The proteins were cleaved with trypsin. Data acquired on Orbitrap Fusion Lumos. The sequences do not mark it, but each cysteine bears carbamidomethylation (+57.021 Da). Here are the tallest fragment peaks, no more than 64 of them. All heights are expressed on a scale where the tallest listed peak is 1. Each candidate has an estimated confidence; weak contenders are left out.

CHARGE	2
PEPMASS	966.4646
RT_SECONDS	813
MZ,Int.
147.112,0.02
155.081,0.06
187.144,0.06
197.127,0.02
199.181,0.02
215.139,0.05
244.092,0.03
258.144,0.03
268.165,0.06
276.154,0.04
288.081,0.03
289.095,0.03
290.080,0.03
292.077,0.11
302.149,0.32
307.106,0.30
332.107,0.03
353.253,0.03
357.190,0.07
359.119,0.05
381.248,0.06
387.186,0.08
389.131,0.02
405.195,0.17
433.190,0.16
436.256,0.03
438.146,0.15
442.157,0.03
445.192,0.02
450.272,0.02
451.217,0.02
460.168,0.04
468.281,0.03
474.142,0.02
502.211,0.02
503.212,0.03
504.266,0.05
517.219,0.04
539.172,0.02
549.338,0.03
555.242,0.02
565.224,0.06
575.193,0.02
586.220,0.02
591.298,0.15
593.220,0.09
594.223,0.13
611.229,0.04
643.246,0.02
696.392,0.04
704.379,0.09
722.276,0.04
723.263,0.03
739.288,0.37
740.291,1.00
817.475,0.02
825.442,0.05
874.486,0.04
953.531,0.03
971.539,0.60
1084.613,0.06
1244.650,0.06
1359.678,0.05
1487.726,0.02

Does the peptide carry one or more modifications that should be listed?
Nope.

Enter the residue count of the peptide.
Its length is 18 residues.

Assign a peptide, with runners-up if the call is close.
ITDDGADCLPGLLSVEEK
Posterior probability: 0.99

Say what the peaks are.
  147.112 y1
  187.144 a2
  197.127 b2-H2O
  215.139 b2
  244.092 int. DGA
  258.144 y2-H2O
  268.165 int. LPG
  276.154 y2
  288.081 int. DDG
  332.107 int. TDD
  359.119 int. DDGA
  381.248 int. LPGL
  387.186 y3-H2O
  389.131 int. TDDG
  405.195 y3
  445.192 b4
  468.281 int. PGLLS
  502.211 b5
  504.266 y4
  555.242 b6-H2O
  591.298 y5
  704.379 y6
  874.486 y8
  953.531 y9-H2O
  971.539 y9
  1084.613 y10
  1244.650 y11
  1359.678 y12
  1487.726 y14

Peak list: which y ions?
y1, y2, y3, y4, y5, y6, y8, y9, y10, y11, y12 and y14.

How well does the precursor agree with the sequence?
The computed m/z is 966.4670; the error is therefore -2.4 ppm.

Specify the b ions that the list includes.
b2, b4 and b5.

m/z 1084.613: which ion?
The identity of the m/z 1084.613 peak is y10: the last 10 residues (LPGLLSVEEK), charge 1+.